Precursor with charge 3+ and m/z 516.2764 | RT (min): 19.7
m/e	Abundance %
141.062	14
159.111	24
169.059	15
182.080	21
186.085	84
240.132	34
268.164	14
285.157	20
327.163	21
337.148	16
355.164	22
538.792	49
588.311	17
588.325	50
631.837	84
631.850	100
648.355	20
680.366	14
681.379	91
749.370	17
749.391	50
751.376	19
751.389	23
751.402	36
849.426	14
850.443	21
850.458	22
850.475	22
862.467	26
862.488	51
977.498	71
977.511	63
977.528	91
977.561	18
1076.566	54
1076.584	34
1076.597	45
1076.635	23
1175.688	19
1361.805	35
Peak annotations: {"b2-NH3+": 169.06, "b2+": 186.09, "b3+": 285.16, "b4-NH3+": 355.16, "y9++": 538.79, "y10++": 588.33, "y11++": 631.84, "y5+": 648.36, "y12++": 681.38, "y6+": 749.39, "y7+": 862.49, "y8+": 977.51, "y9+": 1076.58}
Hits:
1) ANVSVVDLTCRLEK | 99%
Modified residues: none; Formula: C65H115N19O22S; Theoretical neutral mass: 1545.8185 Da; Mass error: -7.2 ppm; Explained intensity: 43%; Bonds covered: 8 of 13; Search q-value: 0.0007; Residues the ladder does not order: A1-N2, C10-K14

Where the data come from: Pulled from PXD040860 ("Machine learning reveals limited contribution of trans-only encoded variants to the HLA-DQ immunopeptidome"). This sample is of Homo sapiens origin. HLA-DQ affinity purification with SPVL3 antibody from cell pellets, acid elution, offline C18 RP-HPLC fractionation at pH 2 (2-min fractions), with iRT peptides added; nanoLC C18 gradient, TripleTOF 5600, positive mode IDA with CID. The experiment did not involve protease digestion of the sample. The mass spectrometer used for acquisition was TripleTOF 5600.